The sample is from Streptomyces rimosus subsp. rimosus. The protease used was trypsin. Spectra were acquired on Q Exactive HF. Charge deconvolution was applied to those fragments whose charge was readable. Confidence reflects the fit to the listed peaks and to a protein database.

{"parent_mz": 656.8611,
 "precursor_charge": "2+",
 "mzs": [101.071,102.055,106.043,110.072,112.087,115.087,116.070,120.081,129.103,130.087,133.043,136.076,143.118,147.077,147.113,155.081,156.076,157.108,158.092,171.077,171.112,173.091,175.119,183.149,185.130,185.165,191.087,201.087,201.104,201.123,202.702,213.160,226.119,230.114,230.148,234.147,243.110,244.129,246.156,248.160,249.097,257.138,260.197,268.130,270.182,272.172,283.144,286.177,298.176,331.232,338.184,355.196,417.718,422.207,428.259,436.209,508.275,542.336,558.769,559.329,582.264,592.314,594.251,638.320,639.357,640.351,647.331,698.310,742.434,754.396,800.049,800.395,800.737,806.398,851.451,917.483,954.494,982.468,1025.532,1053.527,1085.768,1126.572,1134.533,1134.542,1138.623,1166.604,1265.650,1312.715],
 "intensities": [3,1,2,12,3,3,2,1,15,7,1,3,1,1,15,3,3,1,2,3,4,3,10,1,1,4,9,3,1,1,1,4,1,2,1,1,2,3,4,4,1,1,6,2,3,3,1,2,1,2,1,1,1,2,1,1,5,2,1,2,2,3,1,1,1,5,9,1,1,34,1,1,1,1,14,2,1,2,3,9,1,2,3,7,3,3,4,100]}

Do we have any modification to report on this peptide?
Yes, it bears oxidation on M5.

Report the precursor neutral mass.
1311.708 Da, found by subtracting 1.00728 from the m/z and multiplying the difference by 2.

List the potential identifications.
* TAAHM(ox)LLDRLR	95%

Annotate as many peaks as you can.
precursor (1312.715); b7 (754.396); Imm-H (110.072); y1 (175.119); b3 (244.129); Imm-R-17 (112.087); b2 (173.091); b2-18 (155.081); b9 (1025.532); b10 (1138.623); y4 (559.329); y1-17 (158.092); b3-18 (226.119); y1-18 (157.108)

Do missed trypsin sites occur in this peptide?
1, after R9.

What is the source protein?
HTH-type transcriptional regulator DegA (degA3, A0ABY3Z9K8), residues 346 to 356.